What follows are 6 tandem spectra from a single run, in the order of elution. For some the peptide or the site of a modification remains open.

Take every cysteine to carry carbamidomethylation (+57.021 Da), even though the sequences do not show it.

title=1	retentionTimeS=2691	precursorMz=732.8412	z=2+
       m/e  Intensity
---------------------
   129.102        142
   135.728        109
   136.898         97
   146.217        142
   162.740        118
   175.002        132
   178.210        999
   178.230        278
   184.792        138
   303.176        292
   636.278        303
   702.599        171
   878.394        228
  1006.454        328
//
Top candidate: (+42.01)-SSK(+114.04)QEIMSDQR (90%)
Peak labels: y8 (1006.454); y5 (636.278); y2 (303.176); y7 (878.394)

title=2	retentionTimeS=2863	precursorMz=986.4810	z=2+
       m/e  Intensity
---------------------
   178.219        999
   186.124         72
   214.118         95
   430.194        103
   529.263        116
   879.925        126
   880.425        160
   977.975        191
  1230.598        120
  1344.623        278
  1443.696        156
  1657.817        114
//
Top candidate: NVTDVVNTCHDAGISK(+114.04)K (90%)
Peak labels: y11 (1344.623); prec-NH3(2+) (977.975); y15(2+) iso1 (880.425); y12 (1443.696); y15(2+) (879.925); y10 (1230.598); b5 (529.263); y14 (1657.817); b4 (430.194); b2 (214.118); a2 (186.124)

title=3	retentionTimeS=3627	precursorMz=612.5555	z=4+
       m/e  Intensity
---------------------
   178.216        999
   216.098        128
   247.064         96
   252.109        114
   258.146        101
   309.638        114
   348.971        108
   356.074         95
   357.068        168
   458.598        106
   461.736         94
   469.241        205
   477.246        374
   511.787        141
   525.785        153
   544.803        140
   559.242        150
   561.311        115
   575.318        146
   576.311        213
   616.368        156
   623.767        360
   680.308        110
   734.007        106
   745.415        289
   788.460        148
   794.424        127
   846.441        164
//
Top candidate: NHCPHLDSVGEITK(+114.04)EDLIQK (90%)
Peak labels: b11(2+) (623.767); y6 (745.415); y5 (616.368); b10(2+) (559.242); y8(2+) (544.803); b2 (252.109); b12(2+) (680.308); y2-NH3 (258.146)

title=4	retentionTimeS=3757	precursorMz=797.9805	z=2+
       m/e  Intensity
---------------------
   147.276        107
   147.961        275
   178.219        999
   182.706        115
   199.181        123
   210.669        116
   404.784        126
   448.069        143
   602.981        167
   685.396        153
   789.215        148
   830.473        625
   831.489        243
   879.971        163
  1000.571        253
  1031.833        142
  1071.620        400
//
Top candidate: LLPTVAGIPASK(+114.04)VSK (45%); or LLPTVAGIPASKVSK(+114.04) (10%); or another sequence or form (45%)
The doubt is over which residue is modified.
Peak labels for the first candidate: y7 (830.473); y10 (1071.620); y9 (1000.571); a2 (199.181)

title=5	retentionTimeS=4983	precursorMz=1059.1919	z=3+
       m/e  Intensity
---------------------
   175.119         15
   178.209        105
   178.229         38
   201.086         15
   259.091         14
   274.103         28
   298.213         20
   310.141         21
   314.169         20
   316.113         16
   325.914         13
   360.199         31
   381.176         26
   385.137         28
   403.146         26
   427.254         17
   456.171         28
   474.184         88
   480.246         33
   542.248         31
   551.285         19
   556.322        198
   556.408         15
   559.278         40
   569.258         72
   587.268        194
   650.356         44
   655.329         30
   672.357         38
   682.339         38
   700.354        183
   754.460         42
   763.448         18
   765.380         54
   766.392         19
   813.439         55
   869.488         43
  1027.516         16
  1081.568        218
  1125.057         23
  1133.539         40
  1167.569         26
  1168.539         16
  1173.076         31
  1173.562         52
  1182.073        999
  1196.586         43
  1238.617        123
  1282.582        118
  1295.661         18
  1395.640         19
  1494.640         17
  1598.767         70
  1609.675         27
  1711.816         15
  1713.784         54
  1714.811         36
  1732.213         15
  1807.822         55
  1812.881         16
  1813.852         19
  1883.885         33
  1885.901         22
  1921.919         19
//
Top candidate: SGEEALIIPPDAVAVDCK(+114.04)DPDDVVPVGQR (99%)
Peak labels: y21(2+) (1182.073); y10 (1081.568); y5 (556.322); b6 (587.268); b7 (700.354); y22(2+) (1238.617); b5 (474.184); b6-H2O (569.258); y13 (1598.767); b8 (813.439); y14 (1713.784); y21-NH3(2+) (1173.562); y8 (869.488); y11 (1196.586); y7 (754.460); y20(2+) (1133.539); a6 (559.278); a7 (672.357); b7-H2O (682.339); int(PPDAV) (480.246); y16 (1883.885); y21-H2O(2+) (1173.076); y3 (360.199); b3 (274.103); b5-H2O (456.171); b4-H2O (385.137); b4 (403.146); int(PPDA) (381.176); int(PPD) (310.141); int(EAL) (314.169); int(ALI) (298.213); int(PPDAVA) (551.285); int(EALI) (427.254); y18(2+) (1027.516); y15 (1812.881); int(GEE) (316.113); int(EA) (201.086); y1 (175.119); int(EE) (259.091)

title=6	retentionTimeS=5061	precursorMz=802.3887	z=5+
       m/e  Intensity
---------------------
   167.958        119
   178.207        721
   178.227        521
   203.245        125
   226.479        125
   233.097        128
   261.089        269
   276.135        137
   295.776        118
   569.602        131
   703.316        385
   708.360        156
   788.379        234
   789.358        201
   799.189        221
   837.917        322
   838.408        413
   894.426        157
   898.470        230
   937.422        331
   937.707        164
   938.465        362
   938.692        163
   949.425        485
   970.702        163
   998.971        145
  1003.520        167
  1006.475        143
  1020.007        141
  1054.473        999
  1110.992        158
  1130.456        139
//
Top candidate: MEIVDHALHALTDEVIIPHSGWEREPNEDCK(+114.04)PR (60%); or another sequence or form (40%)
Peak labels: y16(2+) (1054.473); y16(3+) (703.316); y14(2+) (937.422); b15(2+) (837.917); b2 (261.089); b14(2+) (788.379); y5 (789.358); y17(2+) (1110.992); a2 (233.097)

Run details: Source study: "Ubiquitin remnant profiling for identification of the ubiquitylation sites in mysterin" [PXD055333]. Sample source (organism): Homo sapiens. Experimental condition: strain: HEK293T; material: cells; genotype: mysterin ATPase mutant (K2426A/K2775A) overexpression; extract: K-ε-GG ubiquitin remnant peptide enrichment. The protease used was trypsin. Acquisition details: instrument Orbitrap Fusion Lumos, fragmentation HCD.